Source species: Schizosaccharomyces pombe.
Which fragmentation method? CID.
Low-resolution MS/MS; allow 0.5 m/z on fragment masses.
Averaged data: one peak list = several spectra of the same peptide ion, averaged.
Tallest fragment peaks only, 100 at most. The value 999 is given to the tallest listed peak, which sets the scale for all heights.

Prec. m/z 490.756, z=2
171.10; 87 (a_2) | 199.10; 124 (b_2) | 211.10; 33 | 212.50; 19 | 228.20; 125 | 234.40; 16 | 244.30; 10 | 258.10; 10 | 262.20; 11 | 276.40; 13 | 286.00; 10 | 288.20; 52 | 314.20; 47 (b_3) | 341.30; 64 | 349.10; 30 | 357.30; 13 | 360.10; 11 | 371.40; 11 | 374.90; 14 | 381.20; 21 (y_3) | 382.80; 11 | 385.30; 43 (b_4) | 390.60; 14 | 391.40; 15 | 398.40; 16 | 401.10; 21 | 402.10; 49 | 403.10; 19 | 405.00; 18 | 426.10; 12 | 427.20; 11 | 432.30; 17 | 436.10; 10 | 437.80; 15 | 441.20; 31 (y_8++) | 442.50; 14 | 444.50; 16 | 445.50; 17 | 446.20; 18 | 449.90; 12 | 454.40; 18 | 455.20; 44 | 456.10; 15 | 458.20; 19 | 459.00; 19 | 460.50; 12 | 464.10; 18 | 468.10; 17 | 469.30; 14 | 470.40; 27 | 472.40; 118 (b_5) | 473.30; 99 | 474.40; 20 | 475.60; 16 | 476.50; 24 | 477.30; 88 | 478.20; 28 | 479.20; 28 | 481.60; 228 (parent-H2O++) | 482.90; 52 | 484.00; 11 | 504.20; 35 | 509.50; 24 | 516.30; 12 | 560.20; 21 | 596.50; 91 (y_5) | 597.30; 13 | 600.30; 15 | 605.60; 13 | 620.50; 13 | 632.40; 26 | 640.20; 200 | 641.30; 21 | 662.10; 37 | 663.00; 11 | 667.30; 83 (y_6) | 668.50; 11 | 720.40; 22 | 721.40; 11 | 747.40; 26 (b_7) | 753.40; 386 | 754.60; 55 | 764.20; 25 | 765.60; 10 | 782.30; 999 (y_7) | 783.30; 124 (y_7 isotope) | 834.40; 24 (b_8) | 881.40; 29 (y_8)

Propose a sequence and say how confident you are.
VVDASQFSK
Confidence: 0.99
Close rivals: none

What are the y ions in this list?
y3, y5, y6, y7 and y8.

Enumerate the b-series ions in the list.
b2, b3, b4, b5, b7 and b8.

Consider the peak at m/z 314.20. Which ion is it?
m/z 314.20 is identified as b_3, representing the first 3 residues (VVD), charge 1+.

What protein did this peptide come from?
Probable metalloprotease arx1 (arx1, O60180), residues 12 to 20.